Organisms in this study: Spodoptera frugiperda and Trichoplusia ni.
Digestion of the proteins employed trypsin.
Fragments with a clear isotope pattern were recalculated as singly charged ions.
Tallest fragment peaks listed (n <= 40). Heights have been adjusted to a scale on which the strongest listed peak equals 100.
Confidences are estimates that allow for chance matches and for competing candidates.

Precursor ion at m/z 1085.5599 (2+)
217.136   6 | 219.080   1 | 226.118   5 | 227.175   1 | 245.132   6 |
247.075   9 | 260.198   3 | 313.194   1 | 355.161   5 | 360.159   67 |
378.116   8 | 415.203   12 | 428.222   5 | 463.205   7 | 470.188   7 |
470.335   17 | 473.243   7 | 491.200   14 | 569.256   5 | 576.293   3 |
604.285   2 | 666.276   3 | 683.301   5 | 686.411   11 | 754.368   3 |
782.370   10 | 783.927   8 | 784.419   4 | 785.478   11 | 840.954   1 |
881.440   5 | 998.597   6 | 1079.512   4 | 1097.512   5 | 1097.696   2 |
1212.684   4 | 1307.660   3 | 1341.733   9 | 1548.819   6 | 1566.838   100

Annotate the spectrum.
y2 +IK at 260.20, y4 +PL at 470.34, y6 +SE at 686.41, y7 +V at 785.48, y9 +NV at 998.60, y11 +DV at 1212.68, y12 +E at 1341.73, y14 +PQ at 1566.84, y14++ at 783.93, b2 +LM at 245.13, b3 +D at 360.16, b4 +M at 491.20, b5 +I at 604.29, y14-H2O at 1548.82, a2 at 217.14, a4 at 463.21, a5 at 576.29, int. MD-CO at 219.08, int. PQ at 226.12, int. LI at 227.18, int. MD at 247.08, int. PQE at 355.16, int. MDM at 378.12, int. PQED at 470.19, int. PQEDV at 569.26, int. PQEDVN at 683.30

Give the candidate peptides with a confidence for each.
  LMDMIPQEDVNVVSEPLIK	0.99

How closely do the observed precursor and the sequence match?
Compared with the calculated m/z (1085.5603), the error amounts to -0.4 ppm.